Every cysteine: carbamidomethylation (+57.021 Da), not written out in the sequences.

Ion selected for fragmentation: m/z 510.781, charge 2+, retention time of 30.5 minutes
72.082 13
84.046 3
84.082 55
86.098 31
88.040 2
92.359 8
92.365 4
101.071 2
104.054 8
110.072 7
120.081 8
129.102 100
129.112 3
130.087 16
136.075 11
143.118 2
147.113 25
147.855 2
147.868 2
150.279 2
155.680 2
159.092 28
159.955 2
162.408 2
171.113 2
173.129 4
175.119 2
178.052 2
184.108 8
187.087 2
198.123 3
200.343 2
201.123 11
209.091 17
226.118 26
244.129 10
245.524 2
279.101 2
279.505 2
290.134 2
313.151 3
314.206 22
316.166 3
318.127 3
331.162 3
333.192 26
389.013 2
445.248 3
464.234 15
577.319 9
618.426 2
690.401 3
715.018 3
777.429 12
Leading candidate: DKSIIMWK
ID confidence: very high
Elemental formula: C47H77N11O12S; Explained intensity: 77%; Bonds covered: 6 of 7; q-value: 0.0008; Order not shown by the fragments: D1-K2
Ions assigned:
147.11	y1
333.19	y2
464.23	y3
577.32	y4
690.40	y5
777.43	y6
244.13	b2
331.16	b3
129.10	y1-18
130.09	y1-17
316.17	y2-17
226.12	b2-18
313.15	b3-18
88.04	a1
173.13	internal SI-28
201.12	internal SI
290.13	internal MW-28
314.21	internal SII
318.13	internal MW
445.25	internal SIIM
84.08	immonium K-17
86.10	immonium L/I
104.05	immonium M
159.09	immonium W

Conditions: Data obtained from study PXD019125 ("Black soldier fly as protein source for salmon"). Taxonomy: Salmo salar. Skin mucus soluble protein (20 µg in PBS, pH 8 with ammonium bicarbonate) digested with trypsin overnight; nanoLC (Ultimate 3000) coupled to Q Exactive LC-MS/MS; MaxQuant label-free (MaxLFQ) quantification against salmon proteome. Protein cleavage by trypsin. Fragmentation by HCD; spectra measured on Q Exactive.